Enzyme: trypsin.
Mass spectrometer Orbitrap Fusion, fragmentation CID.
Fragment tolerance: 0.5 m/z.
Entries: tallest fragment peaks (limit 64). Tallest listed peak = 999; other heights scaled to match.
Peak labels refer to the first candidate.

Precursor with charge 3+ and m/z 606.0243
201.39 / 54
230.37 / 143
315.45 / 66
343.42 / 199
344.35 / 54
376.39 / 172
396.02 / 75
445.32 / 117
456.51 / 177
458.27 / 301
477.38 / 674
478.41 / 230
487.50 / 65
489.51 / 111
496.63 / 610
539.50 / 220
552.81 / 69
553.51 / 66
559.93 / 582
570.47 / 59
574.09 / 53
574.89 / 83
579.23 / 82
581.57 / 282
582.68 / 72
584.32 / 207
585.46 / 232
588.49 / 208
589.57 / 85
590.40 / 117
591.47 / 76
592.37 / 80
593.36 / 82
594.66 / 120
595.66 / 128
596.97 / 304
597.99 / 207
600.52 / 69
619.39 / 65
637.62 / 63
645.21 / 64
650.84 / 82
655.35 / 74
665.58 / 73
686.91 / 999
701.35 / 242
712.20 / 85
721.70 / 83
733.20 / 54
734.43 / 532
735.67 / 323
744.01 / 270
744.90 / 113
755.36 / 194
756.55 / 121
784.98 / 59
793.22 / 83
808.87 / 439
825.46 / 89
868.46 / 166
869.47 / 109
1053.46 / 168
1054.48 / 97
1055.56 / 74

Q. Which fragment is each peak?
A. 376.39 (y1 +K[TMT6plex]) | 396.02 (y3++ +GK[TMT6plex]) | 552.81 (y6++ +INS) | 581.57 (y7++ +G) | 686.91 (y9++ +PL) | 458.27 (y9+++) | 744.01 (y10++ +D) | 808.87 (y11++ +E) | 539.50 (y11+++) | 445.32 (b4) | 655.35 (b6 +PL) | 825.46 (b8 +GI) | 496.63 (y10+++ or y5++) | 712.20 (b7 or b12-H2O++)

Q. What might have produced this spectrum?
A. SLEDPLGINSGK[TMT6plex]K[TMT6plex] (confidence 99%)